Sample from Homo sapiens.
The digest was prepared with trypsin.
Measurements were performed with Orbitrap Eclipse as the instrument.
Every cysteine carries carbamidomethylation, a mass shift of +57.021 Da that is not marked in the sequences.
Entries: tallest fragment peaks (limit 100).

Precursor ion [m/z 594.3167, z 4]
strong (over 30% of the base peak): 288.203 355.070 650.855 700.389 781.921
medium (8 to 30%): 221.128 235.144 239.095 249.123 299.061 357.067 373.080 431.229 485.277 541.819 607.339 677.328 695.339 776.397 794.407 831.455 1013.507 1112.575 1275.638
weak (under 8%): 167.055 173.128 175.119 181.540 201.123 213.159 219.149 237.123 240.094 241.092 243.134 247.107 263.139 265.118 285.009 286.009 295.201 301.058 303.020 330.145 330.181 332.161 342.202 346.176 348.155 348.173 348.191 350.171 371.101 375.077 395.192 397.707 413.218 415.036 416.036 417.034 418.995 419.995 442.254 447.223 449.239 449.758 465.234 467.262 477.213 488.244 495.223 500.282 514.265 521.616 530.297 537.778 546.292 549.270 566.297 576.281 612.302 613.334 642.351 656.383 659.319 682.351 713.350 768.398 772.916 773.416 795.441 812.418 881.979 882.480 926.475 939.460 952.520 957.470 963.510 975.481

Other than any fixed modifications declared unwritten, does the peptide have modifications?
Nope.

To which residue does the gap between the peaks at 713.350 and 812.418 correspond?
The observed gap, 99.068, agrees with the residue mass of valine (V), 99.068.

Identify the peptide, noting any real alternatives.
TFVTYTVYVSMIALERPDLR, firm

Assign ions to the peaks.
175.119 y1, 288.203 y2, 500.282 y4, 656.383 y5, 449.758 y7^2+, 485.277 y8^2+, 541.819 y9^2+, 607.339 y10^2+, 650.855 y11^2+, 700.389 y12^2+, 467.262 y12^3+, 781.921 y13^2+, 521.616 y13^3+, 831.455 y14^2+, 881.979 y15^2+, 963.510 y16^2+, 249.123 b2, 348.191 b3, 449.239 b4, 612.302 b5, 713.350 b6, 812.418 b7, 975.481 b8, 768.398 y6-NH3, 952.520 y8-NH3, 772.916 y13-H2O^2+, 330.181 b3-H2O, 431.229 b4-H2O, 695.339 b6-H2O, 794.407 b7-H2O, 957.470 b8-H2O, 221.128 a2, 173.128 internal VT-CO, 201.123 internal VT, 235.144 internal VY-CO, 237.123 internal TY-CO, 243.134 internal LE, 247.107 internal TY-H2O, 263.139 internal VY, 265.118 internal TY, 332.161 internal SMI, 350.171 internal YVS, 465.234 internal VTYT, 773.416 y13-H2O^2+ isotope, 882.480 y15^2+ isotope